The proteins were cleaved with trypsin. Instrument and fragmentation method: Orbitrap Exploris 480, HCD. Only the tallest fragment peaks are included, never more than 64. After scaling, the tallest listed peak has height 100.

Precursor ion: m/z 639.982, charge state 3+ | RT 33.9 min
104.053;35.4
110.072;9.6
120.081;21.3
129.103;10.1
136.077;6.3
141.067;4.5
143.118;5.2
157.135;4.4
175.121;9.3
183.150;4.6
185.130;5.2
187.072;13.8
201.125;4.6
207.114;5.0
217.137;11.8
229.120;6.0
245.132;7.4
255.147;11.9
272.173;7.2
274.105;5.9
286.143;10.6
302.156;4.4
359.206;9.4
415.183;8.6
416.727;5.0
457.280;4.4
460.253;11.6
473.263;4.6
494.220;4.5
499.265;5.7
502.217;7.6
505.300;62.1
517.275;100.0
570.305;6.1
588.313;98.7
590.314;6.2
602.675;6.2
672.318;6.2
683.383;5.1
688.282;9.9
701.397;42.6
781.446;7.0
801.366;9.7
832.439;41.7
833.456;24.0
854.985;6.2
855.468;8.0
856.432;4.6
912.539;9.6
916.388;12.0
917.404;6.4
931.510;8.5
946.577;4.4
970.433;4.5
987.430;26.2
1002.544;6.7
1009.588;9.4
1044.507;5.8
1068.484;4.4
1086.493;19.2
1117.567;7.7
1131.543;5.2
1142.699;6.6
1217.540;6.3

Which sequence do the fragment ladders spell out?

A neutral mass of 1916.924 Da follows from the precursor at m/z 639.982 with charge 3+.

y series read C-terminus first; origin at water plus a proton (19.018):
y1 175.121: +156.103 = R
y2 272.173: +97.052 = P
y3 359.206: +87.033 = S
y4 460.253: +101.047 = T
y5 517.275: +57.022 = G
y6 588.313: +71.038 = A
y7 701.397: +113.084 = L/I
y8 832.439: +131.042 = M
y9 931.510: +99.071 = V
y10 1002.544: +71.034 = A
y11 1117.567: +115.023 = D
Last y -> MH+ (whole peptide): 800.36 = an open gap

b ions read from the N-terminal end; the starting point is a proton (1.007):
b? 187.072: +186.065 = maybe W, or A + D, or E + G; order not shown
b? 286.143: +99.071 = V
b? 415.183: +129.040 = E
b? 502.217: +87.034 = S
b? 688.282: +186.065 = maybe W, or A + D, or E + G; order not shown
b? 801.366: +113.084 = L/I
b? 916.388: +115.022 = D
b? 987.430: +71.042 = A
b? 1086.493: +99.063 = V
b? 1217.540: +131.047 = M

So far the sequence reads [gap 186.065]VES[gap 186.065]LDAVMLAGTSPR, with masses in place of the unread parts. L stands for leucine or isoleucine, which have the same mass.

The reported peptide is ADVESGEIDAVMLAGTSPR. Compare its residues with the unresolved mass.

Gap 186.065 -> AD (186.064)
Gap 186.065 -> GE (186.064)
Whole peptide: calculated 1916.915 Da, measured 1916.924.

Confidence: 99%
Annotation: 104.053 is Imm-M, 157.135 is internal-LA-CO, 175.121 is y1+, 185.130 is internal-LA, 187.072 is b2+, 201.125 is internal-VE-CO, 217.137 is internal-ML-CO, 229.120 is internal-VE, 245.132 is internal-ML, 255.147 is y2-NH3+, 272.173 is y2+, 274.105 is internal-ESG, 286.143 is b3+, 302.156 is internal-AVM, 359.206 is y3+, 415.183 is b4+, 416.727 is y8++, 460.253 is y4+, 499.265 is y5-H2O+, 502.217 is b5+, 517.275 is y5+, 570.305 is y6-H2O+, 588.313 is y6+, 683.383 is y7-H2O+, 688.282 is b7+, 701.397 is y7+, 801.366 is b8+, 832.439 is y8+, 916.388 is b9+, 931.510 is y9+, 987.430 is b10+, 1002.544 is y10+, 1068.484 is b11-H2O+, 1086.493 is b11+, 1117.567 is y11+, 1217.540 is b12+